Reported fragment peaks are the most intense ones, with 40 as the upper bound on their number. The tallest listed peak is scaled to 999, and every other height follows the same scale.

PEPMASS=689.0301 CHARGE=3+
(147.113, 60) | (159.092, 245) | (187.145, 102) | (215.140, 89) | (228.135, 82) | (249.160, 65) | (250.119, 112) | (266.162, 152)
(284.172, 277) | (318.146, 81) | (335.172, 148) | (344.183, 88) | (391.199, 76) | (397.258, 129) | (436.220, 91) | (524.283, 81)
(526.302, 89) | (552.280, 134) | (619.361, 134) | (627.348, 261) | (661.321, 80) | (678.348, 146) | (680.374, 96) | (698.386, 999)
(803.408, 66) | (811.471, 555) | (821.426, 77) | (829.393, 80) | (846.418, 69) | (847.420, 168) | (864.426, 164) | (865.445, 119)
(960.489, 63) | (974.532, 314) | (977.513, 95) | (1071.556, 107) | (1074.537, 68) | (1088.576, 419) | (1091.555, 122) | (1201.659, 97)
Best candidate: [+43.0058]-YKTLEWLNYIATELHK, 0.85
Modifications: carbamylation on the N-terminus
Elemental formula: C97H145N23O27
Precursor error: +0.2 ppm
Bond coverage: 13 of 15
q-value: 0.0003
Neutral mass: 2064.068 Da
Order not fixed by the main ion series: Y1-K2, L4-E5
Fragment ions: 698.386 y6, 811.471 y7, 1088.576 y9, 974.532 y8, 284.172 y2, 627.348 y5, 159.092 imm W, 864.426 b6, 266.162 y2-H2O, 335.172 b2, 678.348 b5, 397.258 y3, 1091.555 b8, 1071.556 y9-NH3, 187.145 internal TL-CO, 1201.659 y10, 680.374 y6-H2O, 977.513 b7, 436.220 b3, 526.302 y4, 215.140 internal TL, 344.183 internal TLE, 228.135 internal LN, 318.146 b2-NH3, 661.321 b5-NH3, 391.199 internal LNY, 846.418 b6-H2O, 1074.537 b8-NH3, 960.489 b7-NH3, 147.113 y1

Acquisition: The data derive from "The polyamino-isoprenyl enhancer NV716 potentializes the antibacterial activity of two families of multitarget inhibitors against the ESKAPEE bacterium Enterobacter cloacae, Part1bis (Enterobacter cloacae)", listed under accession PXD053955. The sample was sourced from Enterobacter cloacae. The proteins had been digested by trypsin. MS instrument: Q Exactive Plus. Where isotope peaks gave a fragment's charge, it was converted to its singly charged m/z.